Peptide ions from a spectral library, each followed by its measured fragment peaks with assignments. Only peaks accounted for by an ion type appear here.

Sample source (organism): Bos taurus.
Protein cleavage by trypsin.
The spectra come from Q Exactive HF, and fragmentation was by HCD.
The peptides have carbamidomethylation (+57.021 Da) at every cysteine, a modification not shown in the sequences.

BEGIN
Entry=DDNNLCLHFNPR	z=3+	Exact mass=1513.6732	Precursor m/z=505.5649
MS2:
110.071/100 [imm(H)]
120.081/54 [imm(F)]
175.119/64 [y1]
272.173/30 [y2]
335.675/27 [y5++]
533.281/46 [y4]
670.337/42 [y5]
783.429/24 [y6]
943.460/24 [y7]
END
Match confidence: secure

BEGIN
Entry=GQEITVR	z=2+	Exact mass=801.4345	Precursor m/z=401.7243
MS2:
112.086/10 [imm(R-NH3)]
158.092/11 [a2]
169.060/39 [b2-NH3]
175.119/72 [y1]
186.087/45 [b2]
315.128/10 [b3]
375.235/54 [y3]
488.318/42 [y4]
617.358/100 [y5]
END
Match confidence: probable